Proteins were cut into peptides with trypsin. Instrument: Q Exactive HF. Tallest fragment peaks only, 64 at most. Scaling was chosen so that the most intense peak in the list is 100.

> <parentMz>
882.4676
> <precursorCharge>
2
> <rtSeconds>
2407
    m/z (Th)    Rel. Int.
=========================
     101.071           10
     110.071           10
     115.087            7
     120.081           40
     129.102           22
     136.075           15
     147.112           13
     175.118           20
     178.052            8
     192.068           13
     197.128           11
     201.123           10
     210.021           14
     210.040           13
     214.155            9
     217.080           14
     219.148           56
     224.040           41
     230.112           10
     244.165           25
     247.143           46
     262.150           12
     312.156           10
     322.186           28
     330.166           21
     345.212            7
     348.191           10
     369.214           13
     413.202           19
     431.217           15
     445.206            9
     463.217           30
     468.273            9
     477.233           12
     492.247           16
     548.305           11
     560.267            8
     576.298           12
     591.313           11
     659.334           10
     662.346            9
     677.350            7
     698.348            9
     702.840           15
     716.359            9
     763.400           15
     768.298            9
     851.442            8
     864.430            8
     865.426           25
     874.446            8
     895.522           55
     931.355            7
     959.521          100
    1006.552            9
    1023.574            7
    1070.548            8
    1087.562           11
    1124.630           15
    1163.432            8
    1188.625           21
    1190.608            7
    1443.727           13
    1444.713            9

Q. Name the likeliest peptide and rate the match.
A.
1. FVTDLTQPVTAVM(+15.99)TPK | 99%

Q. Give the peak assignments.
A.
y1 +K 147.11
y2 +P 244.17
y3 +T 345.21
y4 +M(+15.99) 492.25
y5 +V 591.31
y6 +A 662.35
y7 +T 763.40
y9 +PV 959.52
y11 +TQ 1188.63
b2 +FV 247.14
b3 +T 348.19
b4 +D 463.22
b5 +L 576.30
b6 +T 677.35
y1-H2O 129.10
y9-CH4SO 895.52
y10-CH4SO 1023.57
y10-NH3 1070.55
y11-CH4SO 1124.63
b4-H2O 445.21
b6-H2O 659.33
a2 219.15
a5 548.31
int. PV 197.13
int. VT 201.12
int. TD 217.08
int. TQ 230.11
int. TDL-H2O 312.16
int. TDL 330.17
int. PVTA 369.21
immonium Q 101.07
immonium F 120.08

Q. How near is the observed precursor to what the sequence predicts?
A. theoretical_mz=882.4660; error=+1.8 ppm.